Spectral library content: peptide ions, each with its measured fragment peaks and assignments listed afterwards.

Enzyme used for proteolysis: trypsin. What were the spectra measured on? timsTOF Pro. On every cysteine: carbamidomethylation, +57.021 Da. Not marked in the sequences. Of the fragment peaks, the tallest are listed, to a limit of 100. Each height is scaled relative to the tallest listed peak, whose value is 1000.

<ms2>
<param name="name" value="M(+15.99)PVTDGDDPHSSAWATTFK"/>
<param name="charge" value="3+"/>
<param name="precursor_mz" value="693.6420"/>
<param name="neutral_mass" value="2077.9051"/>
<productMz>235.119 262.153 272.171 273.070 316.125 318.138 318.147 344.159 359.222 410.717 444.694 451.182 452.217 472.192 480.220 492.506 497.274 504.159 530.723 545.186 548.579 554.210 559.267 564.569 568.278 569.323 573.271 575.140 579.170 583.270 585.252 588.093 593.281 601.601 605.229 605.923 606.514 607.799 613.589 620.353 622.761 635.598 636.608 639.301 642.283 646.033 648.290 652.628 671.949 674.319 682.821 683.293 684.788 686.326 687.277 687.635 697.620 700.281 701.267 701.807 710.270 712.276 721.361 723.316 726.770 734.298 738.796 743.306 752.325 754.387 760.132 783.315 802.341 804.277 809.356 812.336 819.346 825.433 826.342 847.310 847.337 870.891 881.378 882.342 911.463 916.484 982.499 998.494 1117.548 1163.528 1179.471 1232.609 1519.682 1635.728 1717.747 1735.757 1834.823 1931.871 1997.896 2014.913</productMz>
<relInt>78 54 42 36 35 73 54 219 40 43 46 35 57 37 65 47 37 80 38 41 53 45 83 43 324 59 122 45 39 36 74 40 83 46 59 41 51 96 41 46 47 42 67 37 55 74 66 51 55 73 45 47 54 35 54 47 50 49 49 40 47 43 40 46 44 45 45 48 41 61 51 312 45 42 70 40 38 50 44 277 45 38 51 49 94 42 49 438 37 36 35 1000 232 80 110 205 201 208 169 212</relInt>
<ann>"internal PH" "" "" "" "" "" "" "b3" "" "" "" "" "" "" "internal PHSSA" "" "" "" "" "" "" "" "y10-H2O^2" "" "y10^2" "" "" "" "" "" "internal PVTDGD" "" "" "" "" "" "" "y11-H2O^2" "" "" "" "" "" "" "" "" "" "" "" "y12^2" "" "" "" "" "" "precursor-H2O^3" "" "" "" "" "" "" "" "y13-NH3^2" "" "" "" "" "" "" "" "b15-H2O^2" "" "" "" "" "" "" "" "b8" "" "" "" "" "y8" "" "" "y9" "y10-H2O" "" "" "y11" "y14" "" "y16-H2O" "y16" "y17" "y18" "" ""</ann>
</ms2>
Reliability: 0.99

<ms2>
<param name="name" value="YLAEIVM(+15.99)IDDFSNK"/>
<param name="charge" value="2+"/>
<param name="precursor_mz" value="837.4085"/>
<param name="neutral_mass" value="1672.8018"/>
<productMz>235.105 249.159 270.183 277.158 314.169 348.185 357.165 424.160 439.122 446.222 449.231 454.236 455.268 463.216 467.237 470.219 472.213 477.232 496.277 503.252 516.250 525.249 542.750 546.309 559.235 562.321 562.712 569.284 589.239 590.317 617.306 623.184 629.220 631.239 641.244 644.315 646.229 655.290 655.355 663.658 664.322 664.812 667.329 674.851 685.261 690.388 691.367 703.293 709.805 713.236 713.378 714.350 717.415 725.310 726.304 726.398 747.306 754.372 755.235 755.869 757.187 761.932 769.321 782.738 784.339 788.231 789.352 805.925 807.353 807.451 821.429 822.311 826.469 828.547 830.360 831.098 839.322 847.508 876.380 892.565 907.490 914.541 921.426 925.494 930.383 949.443 956.987 981.471 985.429 986.460 988.499 996.538 1077.053 1084.494 1086.493 1105.539 1188.646 1197.579 1335.665 1359.583</productMz>
<relInt>145 634 300 679 355 206 148 170 170 133 330 139 158 158 252 185 173 245 145 148 182 158 173 233 136 494 206 133 221 403 133 176 152 145 152 224 191 179 167 130 206 136 152 164 155 164 233 164 164 176 145 339 197 300 173 145 185 133 242 212 133 161 136 221 203 185 152 179 185 155 161 176 145 158 130 176 145 152 215 133 133 330 261 191 164 167 194 155 1000 164 191 182 145 215 318 133 148 670 158 158</relInt>
<ann>"" "a2" "" "b2" "internal LAE" "b3" "" "" "" "" "" "" "" "" "" "" "" "b4" "" "" "" "" "y9^2" "" "" "a5" "" "" "" "b5" "" "" "" "" "" "" "" "y11-NH3^2" "" "" "" "" "" "" "" "" "" "" "" "" "" "" "" "y6" "" "" "" "" "" "y13^2" "" "" "" "" "" "" "" "" "" "" "" "" "" "" "" "" "" "" "" "" "" "" "y8-CH4SO" "" "" "" "" "" "y8" "" "" "" "" "y9" "" "" "" "y10" "" ""</ann>
</ms2>
Reliability: 0.99

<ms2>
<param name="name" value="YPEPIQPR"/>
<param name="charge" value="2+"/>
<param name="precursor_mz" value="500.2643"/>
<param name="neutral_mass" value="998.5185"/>
<productMz>227.110 255.149 272.171 305.686 327.560 341.165 349.147 381.210 383.198 391.212 396.239 397.988 400.231 402.213 404.196 404.992 408.111 418.734 426.142 451.579 462.254 495.249 496.287 512.781 513.318 534.216 545.175 552.234 558.143 570.225 582.398 587.061 610.367 610.427 610.815 611.405 619.293 623.274 637.278 679.391 704.268 721.398 729.372 739.377 739.410 739.642 740.458 742.412 743.281 743.563 748.105 790.424 815.373 820.444 829.360 836.462 836.490 900.417 940.445</productMz>
<relInt>36 17 15 41 44 39 23 24 53 21 21 12 86 35 14 23 26 31 13 29 24 24 25 32 90 24 19 25 12 27 27 32 1000 18 11 20 29 11 39 22 19 159 15 24 284 10 13 17 17 10 16 10 21 14 12 245 50 31 20</relInt>
<ann>"" "" "y2" "y5^2" "" "" "" "" "" "" "" "" "y3" "" "" "" "" "y7^2" "" "" "" "" "y4-NH3" "" "y4" "" "" "" "" "" "" "" "y5" "" "" "" "" "" "" "" "" "y6-H2O" "" "" "y6" "" "" "" "" "" "" "" "" "" "" "y7" "" "" ""</ann>
</ms2>
Reliability: 0.99

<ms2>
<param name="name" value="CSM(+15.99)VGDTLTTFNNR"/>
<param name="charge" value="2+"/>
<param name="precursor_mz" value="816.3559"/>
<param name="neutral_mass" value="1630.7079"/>
<productMz>247.107 289.163 303.111 360.066 363.113 377.091 377.103 378.074 379.104 395.105 403.204 404.185 419.159 430.184 434.149 466.177 479.236 487.193 494.171 551.197 551.261 567.274 569.257 606.226 619.808 631.202 639.226 640.212 648.215 651.315 652.301 663.719 666.221 673.302 684.716 686.242 692.829 693.318 693.733 702.739 705.261 715.263 716.246 725.759 731.245 736.351 737.294 740.735 744.261 747.751 750.256 750.312 752.360 763.245 767.280 771.274 771.332 775.855 776.251 784.361 784.765 784.851 785.355 798.261 799.366 804.333 806.771 809.348 827.341 865.452 881.363 926.416 966.489 981.410 983.419 997.441 999.453 1068.491 1082.520 1138.537 1197.526 1233.590 1237.597 1269.548 1339.605 1385.622 1403.475 1433.485 1496.503 1508.500 1542.502 1560.512 1586.529 1597.614 1613.688 1630.954 1632.699 1632.724 2427.785 2447.190</productMz>
<relInt>62 419 54 70 243 126 51 61 94 442 75 110 62 58 92 224 94 67 388 73 128 85 52 64 63 72 63 52 114 126 269 55 188 101 56 88 128 59 125 106 63 57 126 96 58 85 71 71 59 176 91 122 586 54 147 64 107 262 70 76 56 159 232 82 57 109 121 251 277 373 102 170 331 52 69 162 70 191 276 1000 146 82 296 63 111 80 252 195 222 220 406 124 179 109 315 276 540 526 95 102</relInt>
<ann>"" "y2" "" "" "" "b3-H2O" "" "" "" "b3" "y3" "" "internal M(+15.99)VGD" "" "" "a4" "" "b5-CH4SO" "b4" "b5" "" "" "" "" "" "" "" "" "b6-H2O" "y5" "" "" "b6" "" "" "" "y12^2" "" "" "" "" "" "" "" "" "y13^2" "" "" "" "" "" "" "y6" "" "b7" "" "" "" "" "precursor-CH4SO^2" "" "" "" "" "" "" "" "" "" "y7" "" "" "y8" "b9" "" "" "" "" "" "y10" "" "" "y11" "" "" "" "" "" "" "" "" "" "" "" "" "" "" "" "" ""</ann>
</ms2>
Reliability: 0.99